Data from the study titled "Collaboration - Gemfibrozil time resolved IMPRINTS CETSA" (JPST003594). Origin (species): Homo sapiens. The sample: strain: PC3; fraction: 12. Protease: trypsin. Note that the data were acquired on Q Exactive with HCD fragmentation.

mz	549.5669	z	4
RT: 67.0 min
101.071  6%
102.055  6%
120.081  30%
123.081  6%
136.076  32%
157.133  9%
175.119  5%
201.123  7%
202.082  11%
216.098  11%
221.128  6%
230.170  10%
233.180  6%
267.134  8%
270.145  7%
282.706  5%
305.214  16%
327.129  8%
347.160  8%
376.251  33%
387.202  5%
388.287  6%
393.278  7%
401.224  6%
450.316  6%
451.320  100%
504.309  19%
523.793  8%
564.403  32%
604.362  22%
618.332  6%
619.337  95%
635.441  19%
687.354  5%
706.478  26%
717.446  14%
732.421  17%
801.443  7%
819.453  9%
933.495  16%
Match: (+304.21)-AQDLSNLENTVAALK(+304.21) [99%]
Modifications: a TMTpro tag on the N-terminus and a TMTpro tag on K15; Molecular formula: C83[13C]14H165N21[15N]4O31; Theoretical neutral mass: 2194.2454 Da; Precursor mass error: -3.2 ppm; Explained intensity: 66%; Bond coverage: 10 of 14; From protein: Leucine zipper transcription factor-like protein 1 (LZTFL1, Q9NQ48); Location: 205-219; Organism: Homo sapiens; Neutral mass: 2194.238 Da; Order not shown by the fragments: L7-V11
Peaks accounted for:
101.071  6% = Imm-Q
102.055  6% = Imm-E
120.081  30% = ?
123.081  6% = ?
136.076  32% = ?
157.133  9% = ?
175.119  5% = ?
201.123  7% = int. LS
202.082  11% = int. SN
216.098  11% = int. NT
221.128  6% = ?
230.170  10% = ?
233.180  6% = ?
267.134  8% = ?
270.145  7% = ?
282.706  5% = y2++
305.214  16% = intact tag
327.129  8% = ?
347.160  8% = ?
376.251  33% = b1
387.202  5% = ?
388.287  6% = ?
393.278  7% = ?
401.224  6% = ?
450.316  6% = ?
451.320  100% = y1
504.309  19% = b2
523.793  8% = ?
564.403  32% = y2
604.362  22% = ?
618.332  6% = ?
619.337  95% = b3
635.441  19% = y3
687.354  5% = ?
706.478  26% = y4
717.446  14% = ?
732.421  17% = b4
801.443  7% = b5-H2O
819.453  9% = b5
933.495  16% = b6